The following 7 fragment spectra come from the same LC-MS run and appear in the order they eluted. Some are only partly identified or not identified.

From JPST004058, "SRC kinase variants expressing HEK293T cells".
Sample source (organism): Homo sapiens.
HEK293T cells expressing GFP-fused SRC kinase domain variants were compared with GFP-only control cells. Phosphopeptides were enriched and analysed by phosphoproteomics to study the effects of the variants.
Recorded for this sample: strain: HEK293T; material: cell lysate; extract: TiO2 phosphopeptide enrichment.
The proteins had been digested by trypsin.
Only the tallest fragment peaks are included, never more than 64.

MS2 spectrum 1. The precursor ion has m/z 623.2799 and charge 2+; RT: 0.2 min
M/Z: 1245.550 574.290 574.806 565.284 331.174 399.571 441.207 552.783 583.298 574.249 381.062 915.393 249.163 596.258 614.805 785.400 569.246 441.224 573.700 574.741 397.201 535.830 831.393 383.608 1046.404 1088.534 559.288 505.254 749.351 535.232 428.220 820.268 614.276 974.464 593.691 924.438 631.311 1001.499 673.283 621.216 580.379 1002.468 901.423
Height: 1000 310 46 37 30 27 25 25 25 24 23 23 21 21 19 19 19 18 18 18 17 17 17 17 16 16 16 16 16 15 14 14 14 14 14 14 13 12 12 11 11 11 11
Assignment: SSRPASASSS[Phospho]TK 50%; SSRPASASSST[Phospho]K 30%
Assigned peaks, taking the likeliest candidate: 331.174 is b3; 428.220 is b4; 574.290 is prec-H3PO4++; 614.276 is prec-H2O++; 831.393 is b9; 915.393 is y9; 1245.550 is prec

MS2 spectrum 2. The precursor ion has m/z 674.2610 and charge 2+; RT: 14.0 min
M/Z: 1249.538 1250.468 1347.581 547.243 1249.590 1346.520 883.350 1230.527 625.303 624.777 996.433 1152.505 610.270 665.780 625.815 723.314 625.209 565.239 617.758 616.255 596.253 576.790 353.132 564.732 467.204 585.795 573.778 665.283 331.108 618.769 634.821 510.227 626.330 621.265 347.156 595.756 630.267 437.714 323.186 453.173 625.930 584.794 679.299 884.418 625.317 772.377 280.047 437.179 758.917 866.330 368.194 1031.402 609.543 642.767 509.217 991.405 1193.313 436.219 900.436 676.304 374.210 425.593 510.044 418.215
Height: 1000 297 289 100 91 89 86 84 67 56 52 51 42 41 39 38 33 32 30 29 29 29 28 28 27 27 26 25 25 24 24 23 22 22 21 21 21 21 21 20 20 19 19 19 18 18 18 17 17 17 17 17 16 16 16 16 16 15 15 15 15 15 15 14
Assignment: SS[Phospho]PIC[Carbamidomethyl]STTGDDK 60%; S[Phospho]SPIC[Carbamidomethyl]STTGDDK 30%
Protein: A-kinase anchor protein 13 (AKAP13, Q12802)
Location: 649-660
Protein's organism: Homo sapiens
Assigned peaks, taking the likeliest candidate: 547.243 is y10++; 625.209 is b5; 723.314 is y7; 866.330 is y8-NH3; 883.350 is y8; 996.433 is y9

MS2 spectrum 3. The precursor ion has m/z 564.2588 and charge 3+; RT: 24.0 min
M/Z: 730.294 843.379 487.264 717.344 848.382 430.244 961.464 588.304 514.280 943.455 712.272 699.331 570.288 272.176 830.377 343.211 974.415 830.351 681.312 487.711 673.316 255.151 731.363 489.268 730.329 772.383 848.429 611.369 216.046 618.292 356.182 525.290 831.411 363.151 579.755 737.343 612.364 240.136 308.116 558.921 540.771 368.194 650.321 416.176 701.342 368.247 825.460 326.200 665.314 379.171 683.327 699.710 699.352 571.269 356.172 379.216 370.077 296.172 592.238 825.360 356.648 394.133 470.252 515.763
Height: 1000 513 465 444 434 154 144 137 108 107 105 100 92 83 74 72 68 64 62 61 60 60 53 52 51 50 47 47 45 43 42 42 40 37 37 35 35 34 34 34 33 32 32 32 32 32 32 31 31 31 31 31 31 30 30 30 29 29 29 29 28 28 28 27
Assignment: KQTETEMLY[Phospho]GSAPR 99%
Formula: C68H112N19O27PS
Precursor error: +6.6 ppm
Protein: Protein regulator of cytokinesis 1 (PRC1, O43663)
Location: 456-469
Protein's organism: Homo sapiens
Assigned peaks: 240.136 is b2-NH3; 272.176 is y2; 343.211 is y3; 356.648 is y6-H2O++; 416.176 is b7-NH3++; 430.244 is y4; 487.264 is y5; 487.711 is y8++; 570.288 is b5-H2O; 571.269 is b5-NH3; 588.304 is b5; 699.331 is b6-H2O; 712.272 is y6-H2O; 717.344 is b6; 730.294 is y6; 825.360 is y7-H2O; 830.377 is b7-H2O; 843.379 is y7; 848.382 is b7; 943.455 is b8-H2O; 961.464 is b8; 974.415 is y8

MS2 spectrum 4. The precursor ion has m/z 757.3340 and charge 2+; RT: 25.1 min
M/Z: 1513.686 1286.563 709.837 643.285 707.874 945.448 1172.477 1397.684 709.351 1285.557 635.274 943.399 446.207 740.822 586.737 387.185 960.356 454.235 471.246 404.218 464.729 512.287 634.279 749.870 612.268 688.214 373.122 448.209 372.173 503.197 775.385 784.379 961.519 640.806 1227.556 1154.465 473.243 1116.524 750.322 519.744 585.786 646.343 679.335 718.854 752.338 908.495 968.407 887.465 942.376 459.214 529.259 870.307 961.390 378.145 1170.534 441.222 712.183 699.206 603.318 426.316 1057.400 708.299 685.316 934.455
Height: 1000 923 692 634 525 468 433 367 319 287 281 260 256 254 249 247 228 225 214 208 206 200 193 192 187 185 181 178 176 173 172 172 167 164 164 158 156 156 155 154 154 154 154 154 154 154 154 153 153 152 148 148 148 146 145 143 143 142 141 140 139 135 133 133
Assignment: VEIETS[Phospho]EEIQEK 95%
Formula: C60H101N14O29P
Precursor error: -4.1 ppm
Protein: Mediator of DNA damage checkpoint protein 1 (MDC1, Q14676)
Location: 892-903
Protein's organism: Homo sapiens
Assigned peaks: 387.185 is y3-NH3; 404.218 is y3; 471.246 is b4; 586.737 is y9++; 634.279 is y10-H2O++; 643.285 is y10++; 646.343 is y5; 775.385 is y6; 942.376 is y7; 945.448 is y8-H3PO4; 1154.465 is y9-H2O; 1172.477 is y9; 1285.557 is y10

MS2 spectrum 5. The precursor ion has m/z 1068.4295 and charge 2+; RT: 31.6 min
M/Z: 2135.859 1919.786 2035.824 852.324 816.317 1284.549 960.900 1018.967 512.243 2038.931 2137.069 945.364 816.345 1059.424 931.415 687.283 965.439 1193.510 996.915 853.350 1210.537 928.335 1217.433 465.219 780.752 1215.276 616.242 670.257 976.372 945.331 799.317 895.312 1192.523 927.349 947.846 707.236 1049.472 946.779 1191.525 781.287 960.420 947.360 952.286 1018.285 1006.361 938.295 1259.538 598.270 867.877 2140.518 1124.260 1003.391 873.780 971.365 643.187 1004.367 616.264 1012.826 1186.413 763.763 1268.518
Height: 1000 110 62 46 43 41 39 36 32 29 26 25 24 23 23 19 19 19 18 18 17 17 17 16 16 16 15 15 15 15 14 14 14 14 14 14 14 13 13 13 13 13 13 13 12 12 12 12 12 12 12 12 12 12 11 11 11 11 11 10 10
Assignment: SEPMGNAEEPEIPY[Phospho]SYSR 40%; SEPMGNAEEPEIPYSYS[Phospho]R 20%; SEPMGNAEEPEIPYS[Phospho]YSR 15%; SEPMGNAEEPEIPYSY[Phospho]SR 10%
Protein: Zinc finger protein Aiolos (IKZF3, Q9UKT9)
Location: 74-91
Protein's organism: Homo sapiens
Assigned peaks, taking the likeliest candidate: 512.243 is y4; 616.242 is b6; 670.257 is b7-NH3; 687.283 is b7; 816.317 is b8; 852.324 is y6; 927.349 is b9-H2O; 928.335 is b9-NH3; 945.364 is b9; 1059.424 is prec-H2O++; 1191.525 is y9; 1192.523 is y9 isotope; 1284.549 is b12; 1919.786 is y16; 2135.859 is prec

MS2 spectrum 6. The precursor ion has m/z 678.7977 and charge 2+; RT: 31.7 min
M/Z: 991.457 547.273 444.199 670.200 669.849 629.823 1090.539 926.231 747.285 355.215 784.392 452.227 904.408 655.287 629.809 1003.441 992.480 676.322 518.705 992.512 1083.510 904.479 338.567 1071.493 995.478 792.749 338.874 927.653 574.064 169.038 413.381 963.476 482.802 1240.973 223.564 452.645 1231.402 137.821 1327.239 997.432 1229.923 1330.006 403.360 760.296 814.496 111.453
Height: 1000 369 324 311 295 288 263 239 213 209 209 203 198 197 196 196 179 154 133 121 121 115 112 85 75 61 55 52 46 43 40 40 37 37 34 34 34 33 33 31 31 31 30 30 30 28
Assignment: S[Phospho]VVSDLEADDVK 90%
Formula: C53H90N13O26P
Precursor error: -3.6 ppm
Protein: DNA topoisomerase 2-alpha (TOP2A, P11388)
Location: 1374-1385
Protein's organism: Homo sapiens
Assigned peaks: 444.199 is y8-NH3++; 547.273 is y5; 629.809 is prec-H3PO4++; 676.322 is y6; 991.457 is y9; 1090.539 is y10

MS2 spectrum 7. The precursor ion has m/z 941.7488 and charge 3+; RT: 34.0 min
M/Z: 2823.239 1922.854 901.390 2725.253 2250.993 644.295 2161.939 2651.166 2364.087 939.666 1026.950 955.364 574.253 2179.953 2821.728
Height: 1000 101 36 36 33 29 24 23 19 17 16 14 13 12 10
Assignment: ATDGDLAQEPGPGLTFEDSGNPKS[Phospho]PDK 50%; ATDGDLAQEPGPGLTFEDS[Phospho]GNPKSPDK 10%
Assigned peaks, taking the likeliest candidate: 644.295 is b7; 901.390 is b9; 1922.854 is y18; 2161.939 is y20-H2O; 2179.953 is y20; 2250.993 is y21; 2364.087 is y22; 2651.166 is y25; 2823.239 is prec